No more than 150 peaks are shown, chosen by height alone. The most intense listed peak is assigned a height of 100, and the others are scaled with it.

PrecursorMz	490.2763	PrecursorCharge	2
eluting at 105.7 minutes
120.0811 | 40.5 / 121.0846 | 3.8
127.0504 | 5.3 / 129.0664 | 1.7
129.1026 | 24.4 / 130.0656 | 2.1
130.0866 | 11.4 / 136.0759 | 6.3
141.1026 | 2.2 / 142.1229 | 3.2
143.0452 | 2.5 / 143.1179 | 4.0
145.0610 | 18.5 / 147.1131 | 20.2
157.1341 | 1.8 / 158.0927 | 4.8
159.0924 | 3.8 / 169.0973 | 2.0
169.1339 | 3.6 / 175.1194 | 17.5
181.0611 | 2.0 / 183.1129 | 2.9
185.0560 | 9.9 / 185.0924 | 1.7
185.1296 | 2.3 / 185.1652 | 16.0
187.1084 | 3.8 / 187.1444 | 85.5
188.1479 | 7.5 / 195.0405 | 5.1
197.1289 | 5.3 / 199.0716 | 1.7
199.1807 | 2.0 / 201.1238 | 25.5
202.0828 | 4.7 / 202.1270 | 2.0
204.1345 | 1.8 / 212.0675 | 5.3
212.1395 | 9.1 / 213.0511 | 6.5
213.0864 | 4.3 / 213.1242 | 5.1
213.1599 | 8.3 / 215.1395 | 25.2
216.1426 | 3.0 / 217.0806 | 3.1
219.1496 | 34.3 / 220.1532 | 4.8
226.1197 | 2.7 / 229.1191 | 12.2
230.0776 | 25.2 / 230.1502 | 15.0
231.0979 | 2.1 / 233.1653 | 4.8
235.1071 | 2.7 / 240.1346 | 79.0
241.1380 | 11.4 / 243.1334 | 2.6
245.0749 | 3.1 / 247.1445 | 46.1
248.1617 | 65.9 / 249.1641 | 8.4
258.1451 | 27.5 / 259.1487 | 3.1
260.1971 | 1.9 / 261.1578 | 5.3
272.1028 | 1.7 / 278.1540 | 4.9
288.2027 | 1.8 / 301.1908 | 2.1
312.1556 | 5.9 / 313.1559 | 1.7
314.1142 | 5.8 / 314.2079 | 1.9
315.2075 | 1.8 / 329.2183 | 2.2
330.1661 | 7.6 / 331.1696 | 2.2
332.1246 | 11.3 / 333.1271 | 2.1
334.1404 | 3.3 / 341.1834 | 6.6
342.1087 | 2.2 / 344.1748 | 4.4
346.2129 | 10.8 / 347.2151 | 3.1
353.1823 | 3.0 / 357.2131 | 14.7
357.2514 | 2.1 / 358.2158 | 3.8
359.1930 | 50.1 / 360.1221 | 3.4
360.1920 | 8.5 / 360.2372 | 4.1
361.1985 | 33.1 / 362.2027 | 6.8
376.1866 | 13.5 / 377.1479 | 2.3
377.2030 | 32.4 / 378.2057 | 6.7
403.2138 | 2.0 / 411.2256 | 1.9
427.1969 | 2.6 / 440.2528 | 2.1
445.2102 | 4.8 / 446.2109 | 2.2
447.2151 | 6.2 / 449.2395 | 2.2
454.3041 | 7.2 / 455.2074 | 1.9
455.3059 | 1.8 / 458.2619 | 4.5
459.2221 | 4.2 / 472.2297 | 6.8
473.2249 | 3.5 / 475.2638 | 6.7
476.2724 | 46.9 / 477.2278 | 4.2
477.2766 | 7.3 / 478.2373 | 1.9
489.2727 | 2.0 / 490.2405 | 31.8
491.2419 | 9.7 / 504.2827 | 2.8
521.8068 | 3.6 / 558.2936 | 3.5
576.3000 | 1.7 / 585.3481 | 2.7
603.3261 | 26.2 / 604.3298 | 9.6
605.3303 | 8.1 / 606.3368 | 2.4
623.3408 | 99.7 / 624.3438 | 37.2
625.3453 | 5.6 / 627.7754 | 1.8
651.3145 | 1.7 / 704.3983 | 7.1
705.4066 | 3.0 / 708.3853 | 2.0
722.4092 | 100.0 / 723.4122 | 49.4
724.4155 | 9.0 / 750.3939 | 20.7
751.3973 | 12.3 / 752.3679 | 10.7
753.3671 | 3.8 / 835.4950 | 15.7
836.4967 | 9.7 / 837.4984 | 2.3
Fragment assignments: 147.11 = y1 +K; 248.16 = y2 +T; 377.20 = y3 +E; 476.27 = y4 +V; 623.34 = y5 +F; 722.41 = y6 +V; 835.50 = y7 +I; 145.06 = b1 +(carb)-T; 258.15 = b2 +I; 357.21 = b3 +V; 504.28 = b4 +F; 129.10 = y1-18; 130.09 = y1-17; 359.19 = y3-18; 458.26 = y4-18; 704.40 = y6-18; 240.13 = b2-18; 230.15 = a2; 329.22 = a3; 185.17 = internal-IV-28; 201.12 = internal-VE-28; 213.09 = internal-ET-18; 213.16 = internal-IV; 219.15 = internal-VF-28; 229.12 = internal-VE; 231.10 = internal-ET; 247.14 = internal-VF; 312.16 = internal-VET-18; 330.17 = internal-VET; 346.21 = internal-VFV; 376.19 = internal-FVE; 120.08 = Imm-F; 121.08 = Imm-F isotope; 202.13 = internal-VE-28 isotope; 220.15 = internal-VF-28 isotope; 241.14 = b2-18 isotope; 249.16 = y2 isotope; 259.15 = b2 isotope; 313.16 = internal-VET-18 isotope; 331.17 = internal-VET isotope; 347.22 = internal-VFV isotope; 358.22 = b3 isotope; 378.21 = y3 isotope; 477.28 = y4 isotope; 624.34 = y5 isotope; 625.35 = y5 2nd isotope; 705.41 = y6-18 isotope; 723.41 = y6 isotope; 724.42 = y6 2nd isotope; 836.50 = y7 isotope; 837.50 = y7 2nd isotope
Sequences that fit: {"(carb)-TIVFVETK": "about even, 50%", "(carb)-TLVFVETK": "about even, 50%"}
The sequence fits with Ile and with Leu.

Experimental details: Sample source (organism): Homo sapiens. The sample: run type: fraction series; strain: HEK293; material: cells; dose: 250 µg peptide; fraction: 02. The peptides come from proteins digested with trypsin. Tandem mass spectra were obtained by HCD.